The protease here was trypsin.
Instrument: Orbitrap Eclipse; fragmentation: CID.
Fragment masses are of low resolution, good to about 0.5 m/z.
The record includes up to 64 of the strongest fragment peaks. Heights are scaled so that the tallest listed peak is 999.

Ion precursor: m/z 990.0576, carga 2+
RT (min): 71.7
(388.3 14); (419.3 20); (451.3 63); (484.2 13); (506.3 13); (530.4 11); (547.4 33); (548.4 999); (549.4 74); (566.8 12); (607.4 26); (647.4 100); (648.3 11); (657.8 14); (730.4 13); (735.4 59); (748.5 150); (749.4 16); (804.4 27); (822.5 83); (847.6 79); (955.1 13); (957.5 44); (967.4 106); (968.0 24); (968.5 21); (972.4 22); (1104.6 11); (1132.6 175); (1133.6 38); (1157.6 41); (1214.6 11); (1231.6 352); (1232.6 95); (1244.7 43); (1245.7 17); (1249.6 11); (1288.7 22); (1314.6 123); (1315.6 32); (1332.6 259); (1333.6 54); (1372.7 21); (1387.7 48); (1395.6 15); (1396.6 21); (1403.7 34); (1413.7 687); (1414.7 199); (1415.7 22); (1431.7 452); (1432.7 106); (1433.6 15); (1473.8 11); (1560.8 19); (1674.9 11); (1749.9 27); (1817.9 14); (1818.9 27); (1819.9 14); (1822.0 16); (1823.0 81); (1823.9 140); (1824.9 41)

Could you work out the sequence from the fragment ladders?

The precursor sits at m/z 990.0576 with charge 2+, so the neutral mass is 1978.101 Da.

y series, C-terminal residue first, counted from water plus a proton (19.018):
y1 451.3: +432.3 = K(+304.21)
y2 548.4: +97.1 = P
y3 647.4: +99.0 = V
y4 748.5: +101.1 = T
y5 847.6: +99.1 = V
y7 1157.6: +310.0 = a mass that would fit F + Y, or M(+15.99) + Y
y8 1244.7: +87.1 = S
y9 1372.7: +128.0 = Q
The gap from the last y ion to the whole peptide (MH+) is 606.4, which corresponds to residues not identified by this step

The b ions, taken from the N-terminus, build up from a proton (1.007):
b1 419.3: +418.3 = N with the terminal +304.21
b2 506.3: +87.0 = S
b3 607.4: +101.1 = T
b4 735.4: +128.0 = Q
b5 822.5: +87.1 = S
b7 1132.6: +310.1 = a mass that would fit F + Y, or M(+15.99) + Y
b8 1231.6: +99.0 = V
b9 1332.6: +101.0 = T
b10 1431.7: +99.1 = V
Gap from the last b ion to MH+ - H2O: 529.4 = a mass that would fit K(+304.21) + P

The steps fix (tmtpro)-NSTQS<310.1>VTVPK(tmtpro), where a mass stands for residues that they leave open.

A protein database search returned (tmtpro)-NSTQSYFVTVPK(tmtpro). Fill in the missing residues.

Gap 310.1 -> YF (310.132)
Total: 1978.102 Da calculated, 1978.101 Da from the precursor.

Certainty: very high
Fragment ions: 419.3 (b1); 451.3 (y1); 506.3 (b2); 530.4 (y2-18); 548.4 (y2); 549.4 (y2 M+1); 607.4 (b3); 647.4 (y3); 648.3 (y3 M+1); 735.4 (b4); 748.5 (y4); 749.4 (y4 M+1); 804.4 (b5-18); 822.5 (b5); 847.6 (y5); 957.5 (a6); 967.4 (b6-18); 1132.6 (b7); 1133.6 (b7 M+1); 1157.6 (y7); 1214.6 (b8-17); 1231.6 (b8); 1232.6 (b8 M+1); 1244.7 (y8); 1245.7 (y8 M+1); 1314.6 (b9-18); 1332.6 (b9); 1333.6 (b9 M+1); 1372.7 (y9); 1403.7 (a10); 1413.7 (b10-18); 1431.7 (b10); 1432.7 (b10 M+1)